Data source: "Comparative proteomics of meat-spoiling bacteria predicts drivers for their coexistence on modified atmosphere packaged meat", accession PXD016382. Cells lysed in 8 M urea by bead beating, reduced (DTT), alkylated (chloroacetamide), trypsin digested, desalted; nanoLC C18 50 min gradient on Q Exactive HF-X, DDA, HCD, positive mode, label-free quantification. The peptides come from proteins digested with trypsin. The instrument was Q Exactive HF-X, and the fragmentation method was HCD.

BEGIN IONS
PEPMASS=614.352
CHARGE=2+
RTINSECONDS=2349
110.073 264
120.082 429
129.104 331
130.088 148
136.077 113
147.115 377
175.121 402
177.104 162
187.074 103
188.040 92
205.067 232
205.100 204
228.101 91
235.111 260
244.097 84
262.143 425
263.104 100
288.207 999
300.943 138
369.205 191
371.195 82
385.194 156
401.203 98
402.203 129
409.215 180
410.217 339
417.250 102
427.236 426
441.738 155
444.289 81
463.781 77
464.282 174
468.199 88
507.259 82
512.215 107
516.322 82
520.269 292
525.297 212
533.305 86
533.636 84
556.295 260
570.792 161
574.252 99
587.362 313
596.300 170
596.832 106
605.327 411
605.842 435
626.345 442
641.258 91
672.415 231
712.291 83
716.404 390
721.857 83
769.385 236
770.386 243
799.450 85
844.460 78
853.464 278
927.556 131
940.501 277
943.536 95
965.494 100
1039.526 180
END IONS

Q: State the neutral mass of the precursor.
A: Taking the proton mass 1.00728 off the m/z and then multiplying by 2 gives 1226.689 Da.

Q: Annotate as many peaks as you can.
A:
175.121 y1
288.207 y2
371.195 internal DLAA
417.250 y3
556.295 b5
605.842 parent-17^2
672.415 y6
844.460 y8
940.501 b9
943.536 y9

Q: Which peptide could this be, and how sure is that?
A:
- QRVGDLAAEIR: high
Another precursor seems to contribute: GM(ox)VPSGASTGEHEAVELR (3+, m/z 614.97): b2 205.067, y4 516.322, y5 587.362, y6 716.404, y7 853.464, y9 1039.526